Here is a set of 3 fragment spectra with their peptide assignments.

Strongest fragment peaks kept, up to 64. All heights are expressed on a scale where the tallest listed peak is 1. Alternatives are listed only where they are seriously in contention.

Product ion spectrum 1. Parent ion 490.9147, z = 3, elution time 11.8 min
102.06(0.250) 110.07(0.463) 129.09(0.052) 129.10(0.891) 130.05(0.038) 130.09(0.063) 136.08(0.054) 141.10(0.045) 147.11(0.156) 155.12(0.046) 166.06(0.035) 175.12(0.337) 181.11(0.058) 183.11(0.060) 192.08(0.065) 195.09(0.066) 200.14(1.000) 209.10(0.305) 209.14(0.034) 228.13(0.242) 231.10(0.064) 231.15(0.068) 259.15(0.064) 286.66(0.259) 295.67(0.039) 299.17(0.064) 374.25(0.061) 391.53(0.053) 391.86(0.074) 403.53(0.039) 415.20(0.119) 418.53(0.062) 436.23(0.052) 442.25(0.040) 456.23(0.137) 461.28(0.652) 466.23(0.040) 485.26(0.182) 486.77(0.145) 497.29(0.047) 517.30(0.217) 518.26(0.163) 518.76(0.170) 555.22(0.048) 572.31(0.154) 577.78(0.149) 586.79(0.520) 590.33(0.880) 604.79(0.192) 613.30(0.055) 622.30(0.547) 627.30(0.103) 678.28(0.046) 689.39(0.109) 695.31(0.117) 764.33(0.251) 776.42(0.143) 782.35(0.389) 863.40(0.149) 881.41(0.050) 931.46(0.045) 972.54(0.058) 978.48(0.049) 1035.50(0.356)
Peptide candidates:
- NIAHGSDSVESAKR (0.99)
Elemental formula: C59H99N21O23
Calculated mass: 1469.7223 Da
Peak assignments:
175.12,y(1) +R
374.25,y(3) +AK
461.28,y(4) +S
231.15,y(4)^2
590.33,y(5) +E
295.67,y(5)^2
689.39,y(6) +V
776.42,y(7) +S
978.48,y(9) +SD
1035.50,y(10) +G
518.26,y(10)^2
586.79,y(11)^2 +H
391.53,y(11)^3
622.30,y(12)^2 +A
415.20,y(12)^3
228.13,b(2) +NI
299.17,b(3) +A
436.23,b(4) +H
695.31,b(7) +GSD
782.35,b(8) +S
881.41,b(9) +V
572.31,y(5)-H2O
286.66,y(5)-H2O^2
577.78,y(11)-H2O^2
613.30,y(12)-H2O^2
678.28,b(7)-NH3
764.33,b(8)-H2O
863.40,b(9)-H2O
200.14,a(2)
181.11,int. AH-CO
195.09,int. HG
209.10,int. AH
102.06,immonium E
110.07,immonium H
391.86,y(11)^3 M+1
518.76,y(10)^2 M+1

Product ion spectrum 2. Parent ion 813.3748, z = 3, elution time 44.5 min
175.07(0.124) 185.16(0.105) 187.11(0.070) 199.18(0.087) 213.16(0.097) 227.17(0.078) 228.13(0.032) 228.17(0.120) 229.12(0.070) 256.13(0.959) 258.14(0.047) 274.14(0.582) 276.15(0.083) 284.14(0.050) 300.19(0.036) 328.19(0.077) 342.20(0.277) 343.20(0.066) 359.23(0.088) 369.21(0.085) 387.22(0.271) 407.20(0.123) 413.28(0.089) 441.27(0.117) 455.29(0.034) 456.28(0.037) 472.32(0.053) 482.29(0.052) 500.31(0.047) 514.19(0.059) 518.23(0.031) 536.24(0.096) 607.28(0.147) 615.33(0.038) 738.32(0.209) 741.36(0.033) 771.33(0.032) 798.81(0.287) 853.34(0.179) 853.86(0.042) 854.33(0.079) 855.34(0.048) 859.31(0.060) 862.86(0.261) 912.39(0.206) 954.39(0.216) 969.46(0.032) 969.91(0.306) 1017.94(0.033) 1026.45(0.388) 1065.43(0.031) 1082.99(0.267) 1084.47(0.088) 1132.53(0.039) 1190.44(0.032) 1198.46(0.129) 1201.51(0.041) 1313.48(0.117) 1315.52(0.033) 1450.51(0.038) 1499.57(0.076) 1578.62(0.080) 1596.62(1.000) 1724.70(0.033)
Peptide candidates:
- SSVLLDVKPWDDETDMAEMEK (0.99)
Elemental formula: C104H164N24O39S2
Calculated mass: 2437.1029 Da
Peak assignments:
276.15,y(2) +EK
407.20,y(3) +M
536.24,y(4) +E
607.28,y(5) +A
738.32,y(6) +M
853.34,y(7) +D
954.39,y(8) +T
1198.46,y(10) +DE
1313.48,y(11) +D
1499.57,y(12) +W
1596.62,y(13) +P
798.81,y(13)^2
862.86,y(14)^2 +K
912.39,y(15)^2 +V
969.91,y(16)^2 +D
1026.45,y(17)^2 +L
1082.99,y(18)^2 +L
1132.53,y(19)^2 +V
175.07,b(2) +SS
274.14,b(3) +V
387.22,b(4) +L
500.31,b(5) +L
615.33,b(6) +D
258.14,y(2)-H2O
518.23,y(4)-H2O
1065.43,y(9)-H2O
1578.62,y(13)-H2O
853.86,y(14)-H2O^2
1017.94,y(17)-NH3^2
256.13,b(3)-H2O
369.21,b(4)-H2O
482.29,b(5)-H2O
359.23,a(4)
472.32,a(5)
185.16,int. VL-CO
187.11,int. SV
199.18,int. LL-CO
213.16,int. VL
227.17,int. LL
228.17,int. VK
229.12,int. LD
284.14,int. PW
300.19,int. SVL
328.19,int. LDV
342.20,int. LLD
413.28,int. SVLL
441.27,int. VLLD
456.28,int. LDVK
514.19,int. PWDD

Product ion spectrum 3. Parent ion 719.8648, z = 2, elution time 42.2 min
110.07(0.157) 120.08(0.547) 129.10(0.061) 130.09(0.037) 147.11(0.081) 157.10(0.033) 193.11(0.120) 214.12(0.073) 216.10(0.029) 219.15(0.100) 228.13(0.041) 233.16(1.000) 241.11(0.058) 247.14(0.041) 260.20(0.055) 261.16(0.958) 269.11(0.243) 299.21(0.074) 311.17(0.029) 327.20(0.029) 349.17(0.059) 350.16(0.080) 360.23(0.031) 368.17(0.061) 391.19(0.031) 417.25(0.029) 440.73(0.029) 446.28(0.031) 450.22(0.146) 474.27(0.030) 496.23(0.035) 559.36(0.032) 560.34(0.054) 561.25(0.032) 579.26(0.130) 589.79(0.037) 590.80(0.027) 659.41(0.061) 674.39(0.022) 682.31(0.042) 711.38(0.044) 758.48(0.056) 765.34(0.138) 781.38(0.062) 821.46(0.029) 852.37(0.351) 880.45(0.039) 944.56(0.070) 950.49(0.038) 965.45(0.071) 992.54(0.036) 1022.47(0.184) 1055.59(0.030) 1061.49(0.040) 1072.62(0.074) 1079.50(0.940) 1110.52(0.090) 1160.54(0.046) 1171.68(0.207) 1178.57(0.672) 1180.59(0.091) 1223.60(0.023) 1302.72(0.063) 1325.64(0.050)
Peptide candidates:
- LFVGGLSWETSDK (0.99)
Elemental formula: C66H99N15O21
Calculated mass: 1437.7140 Da
Peak assignments:
147.11,y(1) +K
349.17,y(3) +SD
450.22,y(4) +T
579.26,y(5) +E
765.34,y(6) +W
852.37,y(7) +S
965.45,y(8) +L
1022.47,y(9) +G
1079.50,y(10) +G
1178.57,y(11) +V
589.79,y(11)^2
1325.64,y(12) +F
261.16,b(2) +LF
360.23,b(3) +V
417.25,b(4) +G
474.27,b(5) +G
674.39,b(7) +LS
129.10,y(1)-H2O
130.09,y(1)-NH3
561.25,y(5)-H2O
1061.49,y(10)-H2O
233.16,a(2)
446.28,a(5)
157.10,int. VG
214.12,int. VGG
219.15,int. FV-CO
228.13,int. GGL
247.14,int. FV
327.20,int. VGGL
120.08,immonium F
Probable co-eluting peptide: HMVQWVVSNVLK (2+, m/z 720.39): y(2) 260.20, b(2) 269.11, b(3) 368.17, b(4) 496.23, y(5) 560.34, y(6) 659.41, b(5) 682.31, y(7) 758.48, b(6) 781.38, b(7) 880.45, y(8) 944.56, y(9) 1072.62, y(10) 1171.68, b(10) 1180.59, y(11) 1302.72

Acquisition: Proteolysis: trypsin. The data come from Q Exactive Plus.